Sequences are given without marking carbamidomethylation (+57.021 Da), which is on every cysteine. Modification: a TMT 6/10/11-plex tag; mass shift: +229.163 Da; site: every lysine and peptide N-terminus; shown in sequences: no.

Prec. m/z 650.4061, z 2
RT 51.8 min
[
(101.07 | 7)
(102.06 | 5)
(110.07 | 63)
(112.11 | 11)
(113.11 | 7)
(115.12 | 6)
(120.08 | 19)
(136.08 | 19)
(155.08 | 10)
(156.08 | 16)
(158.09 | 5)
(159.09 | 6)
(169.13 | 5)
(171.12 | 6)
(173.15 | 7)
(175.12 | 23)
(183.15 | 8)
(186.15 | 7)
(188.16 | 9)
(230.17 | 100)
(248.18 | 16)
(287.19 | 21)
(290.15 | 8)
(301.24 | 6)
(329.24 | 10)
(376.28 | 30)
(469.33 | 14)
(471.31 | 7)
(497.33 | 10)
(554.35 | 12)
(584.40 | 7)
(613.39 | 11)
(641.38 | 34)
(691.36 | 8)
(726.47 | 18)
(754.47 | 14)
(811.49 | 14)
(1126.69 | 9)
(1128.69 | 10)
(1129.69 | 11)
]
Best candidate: GPIGSIGP[+15.9949]K (90%)
Theoretical neutral mass: 1298.7964 Da | Mass error: +1.0 ppm | Explained intensity: 47% | Bond coverage: 7 of 8 | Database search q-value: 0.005 | Protein's organism: Homo sapiens
Annotation: 230.17 is whole tag; 287.19 is b1; 376.28 is y1; 469.33 is a3; 471.31 is y2-18; 497.33 is b3; 554.35 is b4; 613.39 is a5; 641.38 is b5; 726.47 is a6; 754.47 is b6; 811.49 is b7

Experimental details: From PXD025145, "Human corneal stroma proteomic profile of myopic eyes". Sample: Homo sapiens. Sample details: run type: fraction series; material: corneal stroma tissue (surgical lenticule); clinical group: myopia; tmt channels: low myopia (3 pools) and high myopia (3 pools); fraction: fraction 8. Protease for the digest: trypsin. Acquired on Q Exactive with HCD.